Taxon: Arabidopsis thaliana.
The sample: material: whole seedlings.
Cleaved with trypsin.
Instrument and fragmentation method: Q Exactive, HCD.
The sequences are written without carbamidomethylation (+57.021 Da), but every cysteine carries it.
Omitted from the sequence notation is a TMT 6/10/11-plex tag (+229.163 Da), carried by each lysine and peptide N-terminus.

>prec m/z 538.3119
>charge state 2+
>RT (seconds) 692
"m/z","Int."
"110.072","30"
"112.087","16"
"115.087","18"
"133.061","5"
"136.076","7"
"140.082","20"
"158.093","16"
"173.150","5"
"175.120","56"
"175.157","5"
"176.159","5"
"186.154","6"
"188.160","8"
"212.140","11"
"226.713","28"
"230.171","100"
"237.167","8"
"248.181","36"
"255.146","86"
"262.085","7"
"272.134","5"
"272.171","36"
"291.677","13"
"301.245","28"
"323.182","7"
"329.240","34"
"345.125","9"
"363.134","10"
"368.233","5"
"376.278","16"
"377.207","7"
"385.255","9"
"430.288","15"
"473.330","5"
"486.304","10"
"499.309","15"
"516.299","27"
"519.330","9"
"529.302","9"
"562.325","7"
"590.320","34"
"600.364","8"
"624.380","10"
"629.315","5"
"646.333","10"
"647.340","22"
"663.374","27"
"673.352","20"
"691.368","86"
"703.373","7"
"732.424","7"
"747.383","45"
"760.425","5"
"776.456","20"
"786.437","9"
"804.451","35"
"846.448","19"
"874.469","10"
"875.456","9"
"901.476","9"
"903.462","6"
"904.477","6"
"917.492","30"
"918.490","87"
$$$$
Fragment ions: {"y1": 175.120, "y2": 272.171, "y3": 385.255, "y4": 486.304, "y5": 646.333, "y6": 747.383, "b1": 329.240, "b2": 430.288, "b3": 590.320, "b4": 691.368, "b5": 804.451, "y1-NH3": 158.093, "y2-NH3": 255.146, "y3-NH3": 368.233, "y5-NH3": 629.315, "b4-H2O": 673.352, "b5-H2O": 786.437, "a1": 301.245, "a3": 562.325, "a4": 663.374, "a5": 776.456, "p-H2O(2+)": 529.302, "internal TC": 262.085, "internal TCT-H2O": 345.125, "internal TCT": 363.134, "imm R-NH3": 112.087, "intact tag": 230.171}
Call: VTCTLPR [probable, 90%]
Molecular formula: C43[13C]4H83N12[15N]O13S; Monoisotopic mass: 1074.6059 Da; Error: +3.2 ppm; Explained intensity: 58%